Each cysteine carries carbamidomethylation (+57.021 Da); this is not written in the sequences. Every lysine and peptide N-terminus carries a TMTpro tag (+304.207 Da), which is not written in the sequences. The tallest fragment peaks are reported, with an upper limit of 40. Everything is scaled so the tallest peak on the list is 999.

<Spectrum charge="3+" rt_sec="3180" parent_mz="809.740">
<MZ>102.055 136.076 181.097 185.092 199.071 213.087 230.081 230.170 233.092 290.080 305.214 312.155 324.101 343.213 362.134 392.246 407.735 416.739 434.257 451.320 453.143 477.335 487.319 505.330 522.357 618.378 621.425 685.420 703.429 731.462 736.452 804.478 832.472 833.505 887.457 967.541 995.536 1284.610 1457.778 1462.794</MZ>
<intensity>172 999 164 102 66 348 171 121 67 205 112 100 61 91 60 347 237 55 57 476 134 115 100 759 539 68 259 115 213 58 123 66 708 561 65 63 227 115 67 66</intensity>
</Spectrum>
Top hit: SLPTEYCEYM[Oxidation]PDVAK
Estimated confidence: almost certain, 99%
Alternatives: n/a
Formula: C95[13C]14H169N19[15N]4O34S2
Theoretical neutral mass: 2426.1995 Da
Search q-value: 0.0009
Species: Homo sapiens
Neutral mass: 2426.198 Da
Peptide ends: one end was not made by the enzyme
Labelled peaks:
136.08	imm Y
505.33	b2
832.47	b5
833.51	y5
522.36	y2
451.32	y1
213.09	PD internal
392.25	b1
621.43	y3
995.54	b6
703.43	b4
290.08	CE internal
102.06	imm E
453.14	EYC internal
736.45	y4
1284.61	b8
685.42	b4-H2O
477.34	a2
305.21	cleaved tag
185.09	PD-CO internal
487.32	b2-H2O
312.16	PDV internal
804.48	a5
967.54	a6
324.10	YC internal

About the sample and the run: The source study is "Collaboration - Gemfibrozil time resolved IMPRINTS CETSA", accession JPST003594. The analysed material came from Homo sapiens. Recorded for this sample: strain: PC3; fraction: 8. Proteolysis was carried out with trypsin. Instrument = Q Exactive; fragmentation = HCD.